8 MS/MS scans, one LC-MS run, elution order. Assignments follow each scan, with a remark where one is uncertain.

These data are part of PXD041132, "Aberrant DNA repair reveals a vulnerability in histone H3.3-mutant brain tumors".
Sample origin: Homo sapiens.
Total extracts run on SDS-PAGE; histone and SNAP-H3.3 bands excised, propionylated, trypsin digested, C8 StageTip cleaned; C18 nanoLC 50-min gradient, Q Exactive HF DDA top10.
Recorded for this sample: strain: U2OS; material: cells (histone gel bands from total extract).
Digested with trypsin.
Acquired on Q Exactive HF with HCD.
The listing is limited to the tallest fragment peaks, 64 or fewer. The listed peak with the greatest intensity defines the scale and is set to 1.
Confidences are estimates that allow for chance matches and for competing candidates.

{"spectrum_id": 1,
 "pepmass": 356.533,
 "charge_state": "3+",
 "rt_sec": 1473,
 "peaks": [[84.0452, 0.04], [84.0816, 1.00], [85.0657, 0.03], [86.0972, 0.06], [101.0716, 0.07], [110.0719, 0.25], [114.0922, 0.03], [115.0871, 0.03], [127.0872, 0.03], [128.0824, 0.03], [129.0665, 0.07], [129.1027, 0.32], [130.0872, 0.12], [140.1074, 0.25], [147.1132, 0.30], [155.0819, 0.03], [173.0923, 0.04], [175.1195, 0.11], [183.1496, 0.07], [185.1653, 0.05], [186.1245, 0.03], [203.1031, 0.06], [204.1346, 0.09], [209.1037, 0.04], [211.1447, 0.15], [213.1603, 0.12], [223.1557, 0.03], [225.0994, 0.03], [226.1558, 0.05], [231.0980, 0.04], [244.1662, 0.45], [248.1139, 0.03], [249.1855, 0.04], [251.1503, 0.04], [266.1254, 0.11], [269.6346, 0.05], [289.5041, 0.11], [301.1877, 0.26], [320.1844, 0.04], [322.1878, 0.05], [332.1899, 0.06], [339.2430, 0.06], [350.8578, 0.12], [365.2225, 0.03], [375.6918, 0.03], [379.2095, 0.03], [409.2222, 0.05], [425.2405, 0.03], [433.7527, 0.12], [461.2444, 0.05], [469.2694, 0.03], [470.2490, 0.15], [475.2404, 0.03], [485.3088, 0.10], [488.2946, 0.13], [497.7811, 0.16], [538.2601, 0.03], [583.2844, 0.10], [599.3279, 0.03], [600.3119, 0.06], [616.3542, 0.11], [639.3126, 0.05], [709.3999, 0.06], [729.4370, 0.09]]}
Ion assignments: E-H2O immonium (84.0452) | K-NH3 immonium (84.0816) | H immonium (110.0719) | y(1)-H2O (129.1027) | y(1)-NH3 (130.0872) | y(1) (147.1132) | y(2)-H2O (186.1245) | y(2) (204.1346) | y(3) (301.1877) | precursor-NH3 3+ (350.8578) | b(6)-NH3 2+ (375.6918) | internal SHK(+56.03) (409.2222) | b(8) 2+ (461.2444) | y(8) 2+ (470.2490) | y(4) (485.3088) | internal ESHK(+56.03) (538.2601) | b(5) (583.2844) | y(6) (709.3999)
Best match: KTESHK(+56.03)PGK (confidence 0.90)

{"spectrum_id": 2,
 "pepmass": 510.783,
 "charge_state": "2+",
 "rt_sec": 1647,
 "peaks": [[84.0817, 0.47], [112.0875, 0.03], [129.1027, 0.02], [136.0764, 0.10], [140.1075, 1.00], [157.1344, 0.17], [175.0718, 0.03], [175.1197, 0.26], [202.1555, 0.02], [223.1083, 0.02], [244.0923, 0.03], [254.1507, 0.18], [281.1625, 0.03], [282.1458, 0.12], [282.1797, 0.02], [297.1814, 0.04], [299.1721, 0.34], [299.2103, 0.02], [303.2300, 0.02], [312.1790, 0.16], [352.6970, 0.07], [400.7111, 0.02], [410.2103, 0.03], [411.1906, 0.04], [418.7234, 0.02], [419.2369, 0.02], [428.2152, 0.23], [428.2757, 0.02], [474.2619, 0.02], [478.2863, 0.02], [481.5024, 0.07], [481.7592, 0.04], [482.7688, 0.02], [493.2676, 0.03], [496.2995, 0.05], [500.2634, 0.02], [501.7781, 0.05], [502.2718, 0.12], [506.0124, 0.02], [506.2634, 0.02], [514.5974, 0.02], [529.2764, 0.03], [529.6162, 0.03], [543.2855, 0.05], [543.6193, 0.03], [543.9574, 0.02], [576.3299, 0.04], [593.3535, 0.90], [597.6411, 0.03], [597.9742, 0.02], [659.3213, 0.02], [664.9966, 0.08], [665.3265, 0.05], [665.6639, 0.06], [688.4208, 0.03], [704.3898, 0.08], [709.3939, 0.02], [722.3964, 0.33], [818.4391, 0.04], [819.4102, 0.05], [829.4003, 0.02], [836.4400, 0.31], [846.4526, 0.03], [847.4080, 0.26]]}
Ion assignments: R-NH3 immonium (112.0875) | a(1) (157.1344) | y(1) (175.1197) | internal NE (244.0923) | b(2)-H2O (281.1625) | b(2)-NH3 (282.1458) | internal PK(+56.03) (282.1797) | y(4) 2+ (297.1814) | b(2) (299.1721) | y(2) (312.1790) | y(5)-H2O 2+ (352.6970) | b(3)-NH3 (411.1906) | y(6) 2+ (418.7234) | b(3) (428.2152) | y(3)-H2O (478.2863) | y(3) (496.2995) | precursor-H2O 2+ (501.7781) | precursor-NH3 2+ (502.2718) | y(4)-NH3 (576.3299) | y(4) (593.3535) | y(5)-H2O (704.3898) | b(5) (709.3939) | y(5) (722.3964) | y(6)-NH3 (819.4102) | y(6) (836.4400) | b(6) (846.4526)
Best match: K(+56.03)NEPK(+56.03)HR (confidence 0.75); or (+56.03)-KNEPK(+56.03)HR (confidence 0.15)
The peaks do not settle the modification site.

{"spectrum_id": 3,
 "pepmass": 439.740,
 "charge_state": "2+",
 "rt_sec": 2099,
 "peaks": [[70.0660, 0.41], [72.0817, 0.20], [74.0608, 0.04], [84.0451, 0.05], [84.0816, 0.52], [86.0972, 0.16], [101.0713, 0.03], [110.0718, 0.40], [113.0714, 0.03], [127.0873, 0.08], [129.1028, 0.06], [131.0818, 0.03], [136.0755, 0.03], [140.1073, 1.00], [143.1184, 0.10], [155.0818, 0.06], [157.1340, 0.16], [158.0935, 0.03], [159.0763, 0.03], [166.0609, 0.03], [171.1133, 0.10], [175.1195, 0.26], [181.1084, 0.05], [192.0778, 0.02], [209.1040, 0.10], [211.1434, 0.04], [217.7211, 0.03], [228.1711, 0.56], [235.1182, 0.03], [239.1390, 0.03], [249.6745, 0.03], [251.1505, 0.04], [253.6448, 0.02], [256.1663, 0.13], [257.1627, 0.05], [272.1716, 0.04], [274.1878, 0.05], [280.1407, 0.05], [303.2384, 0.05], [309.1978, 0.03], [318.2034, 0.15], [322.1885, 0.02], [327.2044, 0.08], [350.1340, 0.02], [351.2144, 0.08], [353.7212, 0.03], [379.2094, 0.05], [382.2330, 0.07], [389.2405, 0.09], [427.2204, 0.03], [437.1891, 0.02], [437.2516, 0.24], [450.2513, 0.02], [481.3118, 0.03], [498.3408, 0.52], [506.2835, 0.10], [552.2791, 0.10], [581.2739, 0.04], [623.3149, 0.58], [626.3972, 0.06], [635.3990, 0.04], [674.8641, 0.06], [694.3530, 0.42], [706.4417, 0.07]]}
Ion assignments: V immonium (72.0817) | Y immonium (136.0755) | a(1) (157.1340) | y(1)-NH3 (158.0935) | y(1) (175.1195) | a(2) (228.1711) | b(2)-NH3 (239.1390) | b(2) (256.1663) | y(2)-NH3 (257.1627) | y(2) (274.1878) | b(3) (327.2044) | internal ADY (350.1340) | y(3) (437.2516) | y(4) (552.2791) | y(5) (623.3149) | y(6) (694.3530)
Best match: K(+56.03)AADYVR (confidence 0.90)

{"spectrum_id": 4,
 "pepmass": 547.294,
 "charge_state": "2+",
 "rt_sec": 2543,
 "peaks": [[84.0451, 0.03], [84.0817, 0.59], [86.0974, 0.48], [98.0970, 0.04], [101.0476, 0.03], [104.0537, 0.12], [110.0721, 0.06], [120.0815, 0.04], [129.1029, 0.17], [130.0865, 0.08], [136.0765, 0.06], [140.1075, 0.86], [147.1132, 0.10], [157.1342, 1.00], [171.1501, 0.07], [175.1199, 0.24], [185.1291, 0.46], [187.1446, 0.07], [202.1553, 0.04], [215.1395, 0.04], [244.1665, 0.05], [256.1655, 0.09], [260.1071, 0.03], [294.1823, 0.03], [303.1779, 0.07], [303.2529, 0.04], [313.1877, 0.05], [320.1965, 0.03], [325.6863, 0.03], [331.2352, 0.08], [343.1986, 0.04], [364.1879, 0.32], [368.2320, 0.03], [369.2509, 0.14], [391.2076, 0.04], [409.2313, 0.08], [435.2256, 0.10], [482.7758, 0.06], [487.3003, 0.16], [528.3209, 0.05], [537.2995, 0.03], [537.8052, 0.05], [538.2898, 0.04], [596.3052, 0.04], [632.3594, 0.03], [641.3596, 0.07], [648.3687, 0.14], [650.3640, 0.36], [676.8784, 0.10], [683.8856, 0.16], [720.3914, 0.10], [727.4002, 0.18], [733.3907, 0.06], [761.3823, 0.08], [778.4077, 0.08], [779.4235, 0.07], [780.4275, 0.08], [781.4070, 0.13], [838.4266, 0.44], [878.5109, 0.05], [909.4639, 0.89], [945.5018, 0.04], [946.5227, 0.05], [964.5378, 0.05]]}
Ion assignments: Q-NH3 immonium (84.0451) | L/I immonium (86.0974) | M immonium (104.0537) | Y immonium (136.0765) | a(2) (157.1342) | y(1) (175.1199) | b(2) (185.1291) | b(3) (256.1655) | internal AGM (260.1071) | y(2) (303.1779) | b(4) (313.1877) | y(4) 2+ (325.6863) | y(5) 2+ (391.2076) | y(3) (487.3003) | precursor-H2O 2+ (538.2898) | y(4) (650.3640) | y(5) (781.4070) | y(6) (838.4266) | y(7) (909.4639)
Best match: AIAGMYK(+56.03)QR (confidence 0.90)

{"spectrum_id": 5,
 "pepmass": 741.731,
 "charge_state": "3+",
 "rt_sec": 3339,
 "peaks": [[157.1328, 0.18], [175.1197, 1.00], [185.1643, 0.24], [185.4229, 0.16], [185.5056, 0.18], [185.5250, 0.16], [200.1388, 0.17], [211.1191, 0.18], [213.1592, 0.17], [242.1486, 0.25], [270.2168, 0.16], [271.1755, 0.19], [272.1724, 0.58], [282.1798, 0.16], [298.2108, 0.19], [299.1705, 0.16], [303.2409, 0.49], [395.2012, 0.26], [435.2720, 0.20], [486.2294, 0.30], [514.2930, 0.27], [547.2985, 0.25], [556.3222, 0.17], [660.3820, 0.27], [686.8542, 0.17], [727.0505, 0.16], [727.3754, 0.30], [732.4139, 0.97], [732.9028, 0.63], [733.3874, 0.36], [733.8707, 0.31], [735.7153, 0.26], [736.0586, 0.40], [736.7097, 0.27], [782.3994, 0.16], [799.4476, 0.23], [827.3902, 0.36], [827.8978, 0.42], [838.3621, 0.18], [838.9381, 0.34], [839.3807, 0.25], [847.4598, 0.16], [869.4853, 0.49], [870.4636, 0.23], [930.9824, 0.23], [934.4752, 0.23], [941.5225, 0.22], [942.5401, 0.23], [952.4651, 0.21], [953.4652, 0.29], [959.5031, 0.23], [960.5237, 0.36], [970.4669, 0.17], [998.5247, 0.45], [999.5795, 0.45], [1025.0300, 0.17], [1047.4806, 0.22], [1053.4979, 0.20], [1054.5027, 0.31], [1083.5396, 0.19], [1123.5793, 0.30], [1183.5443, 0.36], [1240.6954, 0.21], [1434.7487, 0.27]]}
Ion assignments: y(1) (175.1197) | b(2)-NH3 (211.1191) | b(6) 2+ (395.2012) | b(4) (486.2294) | y(4) (547.2985) | y(5) (660.3820) | precursor-H2O 3+ (735.7153) | precursor-NH3 3+ (736.0586) | b(13) 2+ (782.3994) | b(14) 2+ (838.9381) | y(14) 2+ (869.4853) | b(16) 2+ (959.5031) | y(8) (960.5237) | b(8)-NH3 (970.4669) | y(16) 2+ (998.5247) | b(17) 2+ (1025.0300) | b(9)-NH3 (1083.5396) | y(9) (1123.5793) | y(12) (1434.7487)
Best match: AREEFRPTIYSNVIK(+56.03)GMR (confidence 0.90)

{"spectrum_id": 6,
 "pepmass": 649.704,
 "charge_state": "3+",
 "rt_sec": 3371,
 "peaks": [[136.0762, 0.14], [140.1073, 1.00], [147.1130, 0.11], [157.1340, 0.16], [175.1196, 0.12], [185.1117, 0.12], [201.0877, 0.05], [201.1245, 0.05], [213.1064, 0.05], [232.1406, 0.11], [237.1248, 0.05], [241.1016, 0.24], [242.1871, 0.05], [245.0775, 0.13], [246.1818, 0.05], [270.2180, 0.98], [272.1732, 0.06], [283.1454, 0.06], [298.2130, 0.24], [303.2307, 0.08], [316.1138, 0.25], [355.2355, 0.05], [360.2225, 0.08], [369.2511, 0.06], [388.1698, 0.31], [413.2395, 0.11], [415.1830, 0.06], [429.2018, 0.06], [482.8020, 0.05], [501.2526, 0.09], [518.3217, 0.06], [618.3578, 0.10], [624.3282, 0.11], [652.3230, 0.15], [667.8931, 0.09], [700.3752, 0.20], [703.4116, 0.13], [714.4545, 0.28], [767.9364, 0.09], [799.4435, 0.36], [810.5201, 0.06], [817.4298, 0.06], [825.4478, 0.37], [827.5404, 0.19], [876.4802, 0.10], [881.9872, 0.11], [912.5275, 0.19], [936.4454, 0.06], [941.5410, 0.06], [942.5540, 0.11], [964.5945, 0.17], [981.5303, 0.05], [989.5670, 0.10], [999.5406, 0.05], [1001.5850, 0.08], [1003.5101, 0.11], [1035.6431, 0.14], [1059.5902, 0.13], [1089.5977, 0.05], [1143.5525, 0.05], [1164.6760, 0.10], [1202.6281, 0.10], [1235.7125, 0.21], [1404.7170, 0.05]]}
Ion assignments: y(1) (147.1130) | a(1) (157.1340) | internal EA (201.0877) | internal DE (245.0775) | y(2) (246.1818) | a(2) (270.2180) | b(2) (298.2130) | internal DEA (316.1138) | internal LGK(+56.03) (355.2355) | y(3) (360.2225) | b(3) (413.2395) | internal DEAV (415.1830) | internal LDEA (429.2018) | y(8) 2+ (482.8020) | y(9) 2+ (518.3217) | y(11) 2+ (618.3578) | y(12) 2+ (667.8931) | y(13) 2+ (703.4116) | y(6) (714.4545) | y(14) 2+ (767.9364) | y(15) 2+ (825.4478) | y(7) (827.5404) | y(16) 2+ (881.9872) | y(8) (964.5945) | y(9) (1035.6431) | y(10) (1164.6760) | y(11) (1235.7125)
Best match: K(+56.03)LDEAVAEAHLGK(+56.03)LNVK (confidence 0.90)

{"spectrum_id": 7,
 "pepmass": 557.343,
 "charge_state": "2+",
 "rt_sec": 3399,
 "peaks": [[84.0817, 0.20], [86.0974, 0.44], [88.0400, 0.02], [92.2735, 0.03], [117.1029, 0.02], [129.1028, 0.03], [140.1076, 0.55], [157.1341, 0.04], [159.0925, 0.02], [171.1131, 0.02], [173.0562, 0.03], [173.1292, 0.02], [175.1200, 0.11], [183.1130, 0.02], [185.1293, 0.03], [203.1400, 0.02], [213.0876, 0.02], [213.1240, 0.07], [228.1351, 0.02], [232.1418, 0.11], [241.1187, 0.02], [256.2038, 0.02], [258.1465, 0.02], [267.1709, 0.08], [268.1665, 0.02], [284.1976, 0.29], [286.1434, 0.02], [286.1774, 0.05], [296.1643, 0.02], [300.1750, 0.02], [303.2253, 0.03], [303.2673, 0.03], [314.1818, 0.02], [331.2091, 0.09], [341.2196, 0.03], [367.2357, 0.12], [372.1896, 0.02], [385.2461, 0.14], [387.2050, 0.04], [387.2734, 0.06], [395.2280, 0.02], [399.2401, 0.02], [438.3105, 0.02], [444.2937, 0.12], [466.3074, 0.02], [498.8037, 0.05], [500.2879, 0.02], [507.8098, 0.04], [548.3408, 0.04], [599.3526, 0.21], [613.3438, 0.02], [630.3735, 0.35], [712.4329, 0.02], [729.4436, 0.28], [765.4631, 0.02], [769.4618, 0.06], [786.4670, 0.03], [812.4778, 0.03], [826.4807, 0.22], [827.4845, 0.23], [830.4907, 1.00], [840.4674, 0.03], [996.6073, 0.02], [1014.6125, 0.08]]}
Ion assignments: L/I immonium (86.0974) | W immonium (159.0925) | y(1) (175.1200) | y(2) (232.1418) | a(2) (256.2038) | b(2)-NH3 (267.1709) | internal K(+56.03)T-H2O (268.1665) | b(2) (284.1976) | internal K(+56.03)T (286.1774) | y(3)-NH3 (314.1818) | y(3) (331.2091) | b(3)-H2O (367.2357) | b(3) (385.2461) | internal TVW (387.2050) | internal VWL (399.2401) | y(4) (444.2937) | b(4)-H2O (466.3074) | y(8)-H2O 2+ (498.8037) | internal TVWL (500.2879) | y(8) 2+ (507.8098) | precursor-H2O 2+ (548.3408) | y(5)-NH3 (613.3438) | y(5) (630.3735) | y(6) (729.4436) | b(6)-H2O (765.4631) | y(7)-H2O (812.4778) | y(7) (830.4907) | y(8)-H2O (996.6073) | y(8) (1014.6125)
Best match: VK(+56.03)TVWLVGR (confidence 0.90)

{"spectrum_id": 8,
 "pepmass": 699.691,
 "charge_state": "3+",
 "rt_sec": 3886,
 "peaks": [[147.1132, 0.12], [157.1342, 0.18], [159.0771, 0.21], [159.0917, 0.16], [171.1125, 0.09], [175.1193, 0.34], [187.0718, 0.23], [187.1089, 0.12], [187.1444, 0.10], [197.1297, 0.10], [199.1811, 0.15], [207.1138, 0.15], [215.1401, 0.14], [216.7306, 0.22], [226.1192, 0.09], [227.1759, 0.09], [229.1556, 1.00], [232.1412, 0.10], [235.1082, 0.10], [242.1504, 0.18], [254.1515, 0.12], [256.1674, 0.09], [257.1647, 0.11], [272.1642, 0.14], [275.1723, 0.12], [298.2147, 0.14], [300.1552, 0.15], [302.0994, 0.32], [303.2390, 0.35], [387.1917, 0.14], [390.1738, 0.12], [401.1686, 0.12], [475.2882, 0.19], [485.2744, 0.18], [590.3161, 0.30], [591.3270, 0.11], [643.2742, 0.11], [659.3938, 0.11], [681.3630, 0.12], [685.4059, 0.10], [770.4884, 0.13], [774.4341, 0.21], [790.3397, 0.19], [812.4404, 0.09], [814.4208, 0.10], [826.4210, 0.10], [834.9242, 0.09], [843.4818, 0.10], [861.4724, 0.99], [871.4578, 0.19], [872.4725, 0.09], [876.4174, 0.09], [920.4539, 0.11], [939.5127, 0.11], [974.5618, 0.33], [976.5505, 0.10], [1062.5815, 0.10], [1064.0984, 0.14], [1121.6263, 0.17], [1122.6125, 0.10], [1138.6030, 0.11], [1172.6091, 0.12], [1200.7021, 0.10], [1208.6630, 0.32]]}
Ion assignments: y(1) (147.1132) | a(2) (159.0771) | b(2) (187.0718) | y(2) (275.1723) | b(3) (302.0994) | internal SK(+56.03)D (387.1917) | b(4) (401.1686) | y(4) (475.2882) | y(5) (590.3161) | b(6) (643.2742) | y(6) (774.4341) | b(7) (790.3397) | y(7) (861.4724) | y(8) (974.5618) | y(9) (1121.6263) | y(10) (1208.6630)
Best match: DADVQNFVSFISK(+56.03)DSIQK (confidence 0.90)